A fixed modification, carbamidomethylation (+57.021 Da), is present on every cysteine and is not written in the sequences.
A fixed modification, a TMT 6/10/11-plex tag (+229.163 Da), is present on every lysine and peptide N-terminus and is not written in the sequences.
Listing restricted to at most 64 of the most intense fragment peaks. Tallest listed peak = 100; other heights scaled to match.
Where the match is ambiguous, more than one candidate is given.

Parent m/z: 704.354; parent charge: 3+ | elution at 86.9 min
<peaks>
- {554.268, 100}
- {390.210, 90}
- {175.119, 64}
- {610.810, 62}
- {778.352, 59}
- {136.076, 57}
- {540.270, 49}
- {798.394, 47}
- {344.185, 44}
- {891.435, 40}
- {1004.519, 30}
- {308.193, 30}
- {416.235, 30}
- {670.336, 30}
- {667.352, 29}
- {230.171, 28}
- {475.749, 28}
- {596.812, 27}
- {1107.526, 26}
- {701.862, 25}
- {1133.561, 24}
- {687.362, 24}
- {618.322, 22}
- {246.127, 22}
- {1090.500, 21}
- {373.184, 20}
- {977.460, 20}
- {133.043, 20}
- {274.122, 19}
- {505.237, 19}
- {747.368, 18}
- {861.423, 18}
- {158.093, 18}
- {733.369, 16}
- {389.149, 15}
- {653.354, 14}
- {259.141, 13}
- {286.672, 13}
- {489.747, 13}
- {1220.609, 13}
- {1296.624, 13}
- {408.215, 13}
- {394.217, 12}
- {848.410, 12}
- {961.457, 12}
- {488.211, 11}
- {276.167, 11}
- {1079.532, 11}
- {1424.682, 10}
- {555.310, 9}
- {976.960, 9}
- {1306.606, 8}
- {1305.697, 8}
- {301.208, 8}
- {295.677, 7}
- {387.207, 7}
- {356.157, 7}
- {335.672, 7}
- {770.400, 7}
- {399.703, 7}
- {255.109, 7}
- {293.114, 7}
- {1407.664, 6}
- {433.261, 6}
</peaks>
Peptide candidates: {"ADRDQYELLCLDNTR": 0.99}
PTMs: only the fixed ones
Elemental formula: C85[13C]4H144N25[15N]O31S
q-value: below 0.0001
Species: Mus musculus
Measured neutral mass: 2110.040 Da
Ion assignments:
b7²⁺: 554.268
y3: 390.210
y1: 175.119
b8²⁺: 610.810
y6: 778.352
immonium Y: 136.076
b5-NH3: 798.394
b4²⁺: 344.185
y7: 891.435
y8: 1004.519
b2: 416.235
b4-NH3: 670.336
b9²⁺: 667.352
whole tag: 230.171
b7: 1107.526
y9: 1133.561
b4: 687.362
y5: 618.322
int LC-CO: 246.127
b7-NH3: 1090.500
y3-NH3: 373.184
immonium C(cam): 133.043
int LC: 274.122
y4: 505.237
b10²⁺: 747.368
b12²⁺: 861.423
y1-NH3: 158.093
int CLD: 389.149
y2-NH3: 259.141
b3²⁺: 286.672
b6²⁺: 489.747
b8: 1220.609
y10: 1296.624
b5²⁺: 408.215
y13²⁺: 848.410
b6-NH3: 961.457
y4-NH3: 488.211
y2: 276.167
a7: 1079.532
y11: 1424.682
b3-NH3: 555.310
b1: 301.208
int LLC: 387.207
b4-NH3²⁺: 335.672
b5-NH3²⁺: 399.703
int YE: 293.114
y11-NH3: 1407.664

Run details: Origin (species): Mus musculus. Experimental condition: material: spinal cord, Triton X-100 insoluble fraction; extract: 0.5% Triton X-100 insoluble fraction. Proteins were proteolysed with trypsin. Spectrometer: Orbitrap Fusion Lumos.